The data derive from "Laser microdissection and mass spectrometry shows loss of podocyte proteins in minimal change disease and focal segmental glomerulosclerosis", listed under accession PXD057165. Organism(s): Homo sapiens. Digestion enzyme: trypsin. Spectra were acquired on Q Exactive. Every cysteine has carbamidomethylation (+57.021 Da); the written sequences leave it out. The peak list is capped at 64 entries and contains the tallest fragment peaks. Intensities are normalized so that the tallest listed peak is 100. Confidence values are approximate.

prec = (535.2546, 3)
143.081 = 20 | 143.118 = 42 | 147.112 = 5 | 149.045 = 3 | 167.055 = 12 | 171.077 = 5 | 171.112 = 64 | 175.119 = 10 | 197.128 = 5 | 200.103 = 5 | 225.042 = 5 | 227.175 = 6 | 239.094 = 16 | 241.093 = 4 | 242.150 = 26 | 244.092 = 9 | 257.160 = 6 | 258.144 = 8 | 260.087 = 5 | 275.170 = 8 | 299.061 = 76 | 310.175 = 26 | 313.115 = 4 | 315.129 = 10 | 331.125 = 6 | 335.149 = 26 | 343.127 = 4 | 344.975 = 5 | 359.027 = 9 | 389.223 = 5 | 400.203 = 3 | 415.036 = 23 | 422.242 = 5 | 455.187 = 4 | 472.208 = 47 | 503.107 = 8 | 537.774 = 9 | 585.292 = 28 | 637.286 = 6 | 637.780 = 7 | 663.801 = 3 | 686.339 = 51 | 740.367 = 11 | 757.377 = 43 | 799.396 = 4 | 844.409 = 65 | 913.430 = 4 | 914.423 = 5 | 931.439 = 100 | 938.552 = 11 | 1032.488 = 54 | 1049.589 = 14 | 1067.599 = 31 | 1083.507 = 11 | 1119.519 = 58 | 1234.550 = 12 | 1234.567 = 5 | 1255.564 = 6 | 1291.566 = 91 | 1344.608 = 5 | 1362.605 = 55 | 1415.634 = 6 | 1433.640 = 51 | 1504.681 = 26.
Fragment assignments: 175.119 is y1, 335.149 is y2, 472.208 is y3, 585.292 is y4, 686.339 is y5, 757.377 is y6, 844.409 is y7, 931.439 is y8, 1032.488 is y9, 1119.519 is y10, 1234.550 is y11, 1291.566 is y12, 1362.605 is y13, 1433.640 is y14, 1504.681 is y15, 171.112 is b2, 242.150 is b3, 913.430 is y8-18, 637.286 is y12-18(2+), 637.780 is y12-17(2+), 1415.634 is y14-18, 143.118 is a2, 143.081 is AA internal, 200.103 is AAG internal, 244.092 is AGD internal, 260.087 is GDS internal, 315.129 is AAGD internal, 331.125 is AGDS internal
Suggested sequence: VAAAGDSTSSATLHCR
Est. probability: 99%
Modifications: only the fixed ones
Molecular formula: C63H106N22O25S
Error: -0.0 ppm
Intensity explained: 71%
Cleavages seen: 15 of 15
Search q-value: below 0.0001
Protein's organism: Homo sapiens
Measured neutral mass: 1602.742 Da